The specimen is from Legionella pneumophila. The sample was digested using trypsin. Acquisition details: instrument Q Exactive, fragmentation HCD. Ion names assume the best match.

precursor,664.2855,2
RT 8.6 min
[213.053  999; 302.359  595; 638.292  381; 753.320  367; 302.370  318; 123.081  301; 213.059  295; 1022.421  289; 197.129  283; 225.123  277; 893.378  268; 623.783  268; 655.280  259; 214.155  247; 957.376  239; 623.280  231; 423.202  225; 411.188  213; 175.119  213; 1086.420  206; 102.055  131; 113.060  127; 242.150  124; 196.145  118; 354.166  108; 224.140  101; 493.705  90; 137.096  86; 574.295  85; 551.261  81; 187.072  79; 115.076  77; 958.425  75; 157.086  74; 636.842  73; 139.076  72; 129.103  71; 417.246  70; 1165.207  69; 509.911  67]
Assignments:
* 102.055 = imm E
* 175.119 = y1
* 214.155 = a2
* 224.140 = b2-H2O
* 225.123 = b2-NH3
* 242.150 = b2
* 354.166 = b3-NH3
* 411.188 = b4-NH3
* 423.202 = y3
* 551.261 = y4
* 574.295 = y5-CH4SO
* 638.292 = y5
* 655.280 = parent-H2O++
* 753.320 = y6
* 893.378 = y8-CH4SO
* 957.376 = y8
* 1022.421 = y9-CH4SO
* 1086.420 = y9
Likeliest peptide: QLEGM[Oxidation]DSQTM[Oxidation]R
Confidence in the match: high, 99%
Other possibilities: none in contention
Elemental formula: C50H86N16O22S2
Calculated mass: 1326.5544 Da
Explained intensity: 46%
Backbone bonds with an ion: 7 of 10
Protein match: Alanine--tRNA ligase (alaS, Q5ZUJ9)
Observed mass: 1326.556 Da